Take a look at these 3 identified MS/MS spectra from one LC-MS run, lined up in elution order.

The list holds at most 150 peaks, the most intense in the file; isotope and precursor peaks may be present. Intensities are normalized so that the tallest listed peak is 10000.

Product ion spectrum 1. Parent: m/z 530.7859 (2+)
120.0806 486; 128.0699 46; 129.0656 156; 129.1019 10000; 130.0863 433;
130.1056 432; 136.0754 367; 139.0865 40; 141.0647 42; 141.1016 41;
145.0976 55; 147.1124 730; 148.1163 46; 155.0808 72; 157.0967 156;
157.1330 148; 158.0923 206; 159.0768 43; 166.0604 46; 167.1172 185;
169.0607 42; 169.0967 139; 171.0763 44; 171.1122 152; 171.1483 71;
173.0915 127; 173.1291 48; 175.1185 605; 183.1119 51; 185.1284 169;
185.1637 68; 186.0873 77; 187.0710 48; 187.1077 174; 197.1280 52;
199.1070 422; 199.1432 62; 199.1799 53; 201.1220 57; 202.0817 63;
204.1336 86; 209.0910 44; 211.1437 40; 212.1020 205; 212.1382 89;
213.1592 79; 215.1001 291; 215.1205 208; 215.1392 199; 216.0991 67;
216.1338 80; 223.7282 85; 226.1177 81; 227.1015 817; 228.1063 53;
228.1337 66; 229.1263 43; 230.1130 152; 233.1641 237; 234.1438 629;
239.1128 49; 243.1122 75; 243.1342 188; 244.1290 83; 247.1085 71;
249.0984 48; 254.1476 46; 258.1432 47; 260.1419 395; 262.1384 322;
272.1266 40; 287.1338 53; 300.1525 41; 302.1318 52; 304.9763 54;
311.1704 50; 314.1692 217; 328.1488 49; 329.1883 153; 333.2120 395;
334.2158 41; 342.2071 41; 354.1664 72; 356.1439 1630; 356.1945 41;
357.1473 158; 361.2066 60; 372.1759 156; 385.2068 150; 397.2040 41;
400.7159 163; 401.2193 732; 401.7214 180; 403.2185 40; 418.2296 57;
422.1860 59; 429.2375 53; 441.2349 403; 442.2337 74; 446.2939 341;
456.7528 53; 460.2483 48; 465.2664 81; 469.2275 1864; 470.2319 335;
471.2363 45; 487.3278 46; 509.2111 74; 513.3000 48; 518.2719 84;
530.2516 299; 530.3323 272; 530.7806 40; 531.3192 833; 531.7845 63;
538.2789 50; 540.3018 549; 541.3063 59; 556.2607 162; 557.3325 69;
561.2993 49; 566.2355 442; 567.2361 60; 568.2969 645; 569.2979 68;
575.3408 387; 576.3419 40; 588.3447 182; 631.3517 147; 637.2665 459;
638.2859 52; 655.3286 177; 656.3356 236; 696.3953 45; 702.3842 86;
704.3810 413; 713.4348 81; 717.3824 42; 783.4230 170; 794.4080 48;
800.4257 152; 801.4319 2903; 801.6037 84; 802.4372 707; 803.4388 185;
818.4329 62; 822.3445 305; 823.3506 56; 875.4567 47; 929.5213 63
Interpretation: MKPEELVSK (confident)
Modified residues: none | Formula: C46H81N11O15S | Share of listed intensity explained: 62% | From protein: Death-inducer obliterator 1 (Dido1, Q8C9B9) | Location: 754-762
Assignments:
y1 147.1124
y2 234.1438
y3 333.2120
y4 446.2939
y5 575.3408
y6 704.3810
y7 801.4319
y7(2+) 401.2193
y8 929.5213
y8(2+) 465.2664
b2 260.1419
y1-H2O 129.1019
y1-NH3 130.0863
y2-H2O 216.1338
y4-NH3(2+) 215.1392
y5-H2O 557.3325
y7-H2O 783.4230
y8-NH3(2+) 456.7528
b2-NH3 243.1122
int(EEL-H2O) 354.1664
int(PEE) 356.1439
int(EEL) 372.1759
int(PEEL) 469.2275
int(PEELV) 568.2969
int(PEELVS) 655.3286
y1-H2O+i 130.1056
y1+i 148.1163
y3+i 334.2158
int(PEE)+i 357.1473
y7(2+)+i 401.7214
int(PEEL)+i 470.2319
int(PEEL)+2i 471.2363
int(PEELV)+i 569.2979
y5+i 576.3419
y7+i 802.4372
y7+2i 803.4388

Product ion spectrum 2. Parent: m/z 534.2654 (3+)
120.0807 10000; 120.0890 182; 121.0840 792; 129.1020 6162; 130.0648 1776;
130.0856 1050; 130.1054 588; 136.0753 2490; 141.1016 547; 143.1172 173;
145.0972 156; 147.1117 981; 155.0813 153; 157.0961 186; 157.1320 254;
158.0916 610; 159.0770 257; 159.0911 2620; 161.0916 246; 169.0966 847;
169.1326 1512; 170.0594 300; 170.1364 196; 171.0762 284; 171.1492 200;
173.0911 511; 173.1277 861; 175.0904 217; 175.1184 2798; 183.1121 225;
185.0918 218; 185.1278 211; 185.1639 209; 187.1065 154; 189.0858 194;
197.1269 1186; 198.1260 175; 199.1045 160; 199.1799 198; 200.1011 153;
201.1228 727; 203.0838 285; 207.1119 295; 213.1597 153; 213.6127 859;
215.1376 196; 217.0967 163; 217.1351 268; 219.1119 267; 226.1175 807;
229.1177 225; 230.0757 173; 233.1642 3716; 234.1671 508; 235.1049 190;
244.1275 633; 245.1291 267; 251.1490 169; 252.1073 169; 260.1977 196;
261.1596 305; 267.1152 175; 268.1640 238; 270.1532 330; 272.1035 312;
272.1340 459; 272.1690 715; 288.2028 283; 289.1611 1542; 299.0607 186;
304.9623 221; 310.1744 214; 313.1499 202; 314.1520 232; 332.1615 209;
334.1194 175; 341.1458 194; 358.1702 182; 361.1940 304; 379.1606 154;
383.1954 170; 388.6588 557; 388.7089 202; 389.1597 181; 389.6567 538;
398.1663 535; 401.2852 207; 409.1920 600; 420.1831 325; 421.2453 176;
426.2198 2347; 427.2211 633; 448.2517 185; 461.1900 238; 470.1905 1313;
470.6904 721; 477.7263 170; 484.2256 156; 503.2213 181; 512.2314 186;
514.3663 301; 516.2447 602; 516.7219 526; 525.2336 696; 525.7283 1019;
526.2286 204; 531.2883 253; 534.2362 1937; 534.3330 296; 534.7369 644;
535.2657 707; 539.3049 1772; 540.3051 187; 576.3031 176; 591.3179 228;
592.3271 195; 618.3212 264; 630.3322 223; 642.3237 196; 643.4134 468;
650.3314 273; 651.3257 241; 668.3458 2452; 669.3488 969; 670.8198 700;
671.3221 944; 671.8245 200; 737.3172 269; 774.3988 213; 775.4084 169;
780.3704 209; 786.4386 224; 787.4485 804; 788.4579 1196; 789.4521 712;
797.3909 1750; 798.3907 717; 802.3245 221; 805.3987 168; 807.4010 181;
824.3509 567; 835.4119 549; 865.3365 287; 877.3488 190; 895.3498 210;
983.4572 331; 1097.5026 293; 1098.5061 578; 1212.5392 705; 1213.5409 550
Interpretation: FIKDNWEELHNR (confident)
Modified residues: none | Formula: C72H105N21O21 | Share of listed intensity explained: 45% | From protein: Puromycin-sensitive aminopeptidase (Npepps, Q11011) | Location: 831-842
Assignments:
y1 175.1184
y2 289.1611
y3 426.2198
y3(2+) 213.6127
y4 539.3049
y4(2+) 270.1532
y5 668.3458
y6 797.3909
y7 983.4572
y8 1097.5026
y9 1212.5392
y10(2+) 670.8198
b2 261.1596
b5 618.3212
y1-NH3 158.0916
y2-NH3 272.1340
y3-NH3 409.1920
y5-H2O 650.3314
y5-NH3 651.3257
y6-NH3 780.3704
b4-NH3(2+) 244.1275
a2 233.1642
int(DN) 230.0757
int(LH) 251.1490
int(HN) 252.1073
int(KDN) 358.1702
immonium F 120.0807
immonium W 159.0911
immonium F+i 121.0840
a2+i 234.1671
y3+i 427.2211
y4+i 540.3051
y5+i 669.3488
y10(2+)+i 671.3221
y10(2+)+2i 671.8245
y6+i 798.3907
y9+i 1213.5409

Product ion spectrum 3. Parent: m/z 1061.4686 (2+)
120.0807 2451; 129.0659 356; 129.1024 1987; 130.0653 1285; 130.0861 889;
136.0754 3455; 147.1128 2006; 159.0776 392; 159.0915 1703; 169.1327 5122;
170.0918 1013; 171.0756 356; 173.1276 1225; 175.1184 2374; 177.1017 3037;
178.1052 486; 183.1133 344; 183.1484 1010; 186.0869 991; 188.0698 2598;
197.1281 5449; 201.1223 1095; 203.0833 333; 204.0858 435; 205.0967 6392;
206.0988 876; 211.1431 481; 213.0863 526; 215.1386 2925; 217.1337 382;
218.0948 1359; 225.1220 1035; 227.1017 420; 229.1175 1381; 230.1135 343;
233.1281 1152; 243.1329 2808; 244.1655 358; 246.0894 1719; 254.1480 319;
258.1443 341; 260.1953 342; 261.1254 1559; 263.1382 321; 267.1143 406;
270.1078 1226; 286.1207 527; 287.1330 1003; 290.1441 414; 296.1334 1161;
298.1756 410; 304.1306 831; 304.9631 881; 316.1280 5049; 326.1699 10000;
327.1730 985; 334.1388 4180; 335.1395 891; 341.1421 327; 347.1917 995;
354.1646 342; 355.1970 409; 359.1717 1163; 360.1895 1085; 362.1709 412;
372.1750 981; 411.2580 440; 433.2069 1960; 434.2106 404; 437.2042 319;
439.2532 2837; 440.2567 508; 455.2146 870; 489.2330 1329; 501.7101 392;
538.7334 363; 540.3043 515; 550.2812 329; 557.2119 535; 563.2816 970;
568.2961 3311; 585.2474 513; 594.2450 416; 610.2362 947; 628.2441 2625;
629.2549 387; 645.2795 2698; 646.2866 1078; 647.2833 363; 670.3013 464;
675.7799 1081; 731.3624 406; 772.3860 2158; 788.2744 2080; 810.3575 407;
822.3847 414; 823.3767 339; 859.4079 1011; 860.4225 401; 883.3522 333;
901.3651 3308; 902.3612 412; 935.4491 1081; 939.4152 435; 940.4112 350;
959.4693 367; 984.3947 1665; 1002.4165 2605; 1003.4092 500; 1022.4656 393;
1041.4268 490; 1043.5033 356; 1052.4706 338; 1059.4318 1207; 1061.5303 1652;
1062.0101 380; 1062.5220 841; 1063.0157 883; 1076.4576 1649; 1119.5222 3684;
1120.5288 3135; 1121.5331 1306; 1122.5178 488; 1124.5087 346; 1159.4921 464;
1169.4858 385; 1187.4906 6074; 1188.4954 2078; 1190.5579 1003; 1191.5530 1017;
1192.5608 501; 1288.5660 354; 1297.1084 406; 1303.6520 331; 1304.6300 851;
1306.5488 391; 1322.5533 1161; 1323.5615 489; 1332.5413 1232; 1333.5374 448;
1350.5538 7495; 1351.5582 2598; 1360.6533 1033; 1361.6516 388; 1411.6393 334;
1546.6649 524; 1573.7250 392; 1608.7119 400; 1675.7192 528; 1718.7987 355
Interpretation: TGHC[Carbamidomethyl]TAC[Carbamidomethyl]LTGQYPVELEW (confident)
Modified residues: carbamidomethylation on C4 and carbamidomethylation on C7 | Formula: C92H136N24O30S2 | Share of listed intensity explained: 48% | From protein: Amidophosphoribosyltransferase (Ppat, Q8CIH9) | Location: 500-517
Assignments:
y1 205.0967
y2 334.1388
y6 772.3860
y7 935.4491
b2 159.0776
b3 296.1334
b5 557.2119
b6 628.2441
b7 788.2744
b8 901.3651
b9 1002.4165
b9(2+) 501.7101
b10 1059.4318
b11 1187.4906
b11(2+) 594.2450
b12 1350.5538
b12(2+) 675.7799
b14 1546.6649
b15 1675.7192
y2-H2O 316.1280
b6-H2O 610.2362
b8-H2O 883.3522
b9-H2O 984.3947
b10-H2O 1041.4268
b11-H2O 1169.4858
b11-H2O(2+) 585.2474
b12-H2O 1332.5413
a11 1159.4921
a12 1322.5533
precursor-H2O(2+) 1052.4706
int(TGQ) 287.1330
int(PVE) 326.1699
int(ELE-H2O) 354.1646
int(YPV) 360.1895
int(ELE) 372.1750
int(PVEL) 439.2532
int(YPVE) 489.2330
int(PVELE) 568.2961
immonium Y 136.0754
immonium W 159.0915
y1+i 206.0988
int(PVE)+i 327.1730
y2+i 335.1395
int(PVEL)+i 440.2567
b8+i 902.3612
b11+i 1188.4954
a12+i 1323.5615
b12-H2O+i 1333.5374
b12+i 1351.5582

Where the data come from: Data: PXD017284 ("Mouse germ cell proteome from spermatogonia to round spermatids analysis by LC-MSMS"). Species: Mus musculus. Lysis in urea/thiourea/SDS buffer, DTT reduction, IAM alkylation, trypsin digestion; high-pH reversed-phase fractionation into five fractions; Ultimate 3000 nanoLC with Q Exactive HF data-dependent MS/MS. Sample conditions: material: male germ cells; fraction: fraction 2. Digested with trypsin. Spectra were acquired by HCD fragmentation; the instrument was Q Exactive HF.